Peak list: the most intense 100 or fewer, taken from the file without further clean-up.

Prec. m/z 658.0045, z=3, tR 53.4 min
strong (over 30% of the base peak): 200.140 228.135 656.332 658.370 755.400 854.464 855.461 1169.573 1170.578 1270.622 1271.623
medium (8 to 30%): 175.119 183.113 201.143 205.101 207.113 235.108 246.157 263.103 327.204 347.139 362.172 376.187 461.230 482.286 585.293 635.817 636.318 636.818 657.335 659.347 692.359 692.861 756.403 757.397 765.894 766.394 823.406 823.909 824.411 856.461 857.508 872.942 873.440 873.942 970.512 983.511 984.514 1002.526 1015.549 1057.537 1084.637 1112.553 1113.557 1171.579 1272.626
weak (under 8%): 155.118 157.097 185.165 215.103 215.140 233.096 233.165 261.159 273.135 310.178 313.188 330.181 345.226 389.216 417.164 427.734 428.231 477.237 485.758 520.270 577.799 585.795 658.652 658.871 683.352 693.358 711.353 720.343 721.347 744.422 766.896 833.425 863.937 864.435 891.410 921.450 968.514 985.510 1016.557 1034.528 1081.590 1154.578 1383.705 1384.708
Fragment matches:
- y1, 175.119
- y2, 246.157
- y3, 345.226
- y4, 482.286
- y5, 656.332
- y6, 755.400
- y7, 854.464
- y7++, 427.734
- y8, 983.511
- y9, 1112.553
- y10, 1169.573
- y10++, 585.293
- y11, 1270.622
- y11++, 635.817
- y12, 1383.705
- y12++, 692.359
- y13++, 765.894
- y14++, 823.406
- y15++, 872.942
- b2, 228.135
- b3, 327.204
- b15++, 863.937
- y12-H2O++, 683.352
- b3-NH3, 310.178
- a2, 200.140
- internal VD, 215.103
- internal LT, 215.140
- internal FL-CO, 233.165
- internal DF-CO, 235.108
- internal FL, 261.159
- internal DF, 263.103
- internal VDF, 362.172
- internal DFL, 376.187
- internal TGEE, 417.164
- internal DFLT, 477.237
- a2 isotope, 201.143
- y7++ isotope, 428.231
- y10++ isotope, 585.795
- y11++ isotope, 636.318
- y11++ 2nd isotope, 636.818
- y5 isotope, 657.335
- y12++ isotope, 692.861
- y12++ 2nd isotope, 693.358
- y6 isotope, 756.403
- y13++ isotope, 766.394
- y13++ 2nd isotope, 766.896
- y14++ isotope, 823.909
- y14++ 2nd isotope, 824.411
- y7 isotope, 855.461
- y7 2nd isotope, 856.461
- b15++ isotope, 864.435
- y15++ isotope, 873.440
- y15++ 2nd isotope, 873.942
- y8 isotope, 984.514
- y8 2nd isotope, 985.510
- y9 isotope, 1113.557
- y10 isotope, 1170.578
- y10 2nd isotope, 1171.579
- y11 isotope, 1271.623
- y11 2nd isotope, 1272.626
- y12 isotope, 1384.708
Proposed sequence: NLVDFLTGEEVVC[+71.0371]HVAR, probable
Modifications: propionamide on C13
Chemical formula: C86H138N24O27S
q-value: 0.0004
Taxon: Homo sapiens
Residues whose order the peaks leave open: N1-L2

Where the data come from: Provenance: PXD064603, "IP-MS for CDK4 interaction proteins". Source species: Homo sapiens. Sample conditions: strain: HEK-293T; material: cells; genotype: Flag-CDK4 overexpression; treatment: anti-Flag immunoprecipitation; time: 48 h after transfection; extract: Flag M2-agarose pull-down, SDS-PAGE. Cleavage enzyme: trypsin. Spectra were recorded on Orbitrap Fusion Lumos using HCD fragmentation.